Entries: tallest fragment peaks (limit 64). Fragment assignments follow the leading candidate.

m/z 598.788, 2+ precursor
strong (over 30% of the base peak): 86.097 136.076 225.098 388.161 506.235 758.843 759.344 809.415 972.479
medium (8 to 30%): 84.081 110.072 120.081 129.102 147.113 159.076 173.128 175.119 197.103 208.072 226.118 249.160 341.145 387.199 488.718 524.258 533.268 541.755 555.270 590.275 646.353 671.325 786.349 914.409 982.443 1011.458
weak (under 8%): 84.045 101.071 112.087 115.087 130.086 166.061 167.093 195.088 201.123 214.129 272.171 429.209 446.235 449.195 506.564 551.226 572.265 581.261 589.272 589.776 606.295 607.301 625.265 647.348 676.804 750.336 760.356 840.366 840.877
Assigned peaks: 175.119 (y1), 446.235 (y4), 533.268 (y5), 646.353 (y6), 809.415 (y7), 972.479 (y8), 555.270 (y9(2+)), 225.098 (b2), 388.161 (b3), 551.226 (b4), 429.209 (y4-17), 197.103 (a2), 590.275 (p-17(2+)), 173.128 (int IS-28), 201.123 (int IS), 86.097 (imm L/I), 110.072 (imm H), 112.087 (imm R-17), 136.076 (imm Y)
Rank 1: SHYYISPSSR
Match probability: 99%
Mods: none; Calculated monoisotopic mass: 1195.5622 Da; Matched intensity: 47%; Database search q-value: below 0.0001; Measured neutral mass: 1195.561 Da; Order not shown by the fragments: P7-S9
Another precursor seems to contribute: DAPQDFHPDR, 2+, precursor 599.27. Ions: 387.199 (y3), 524.258 (y4), 671.325 (y5), 786.349 (y6), 914.409 (y7), 1011.458 (y8)

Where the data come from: The study covers Homo sapiens and Mus musculus. Digestion enzyme: trypsin. Spectra from Q Exactive.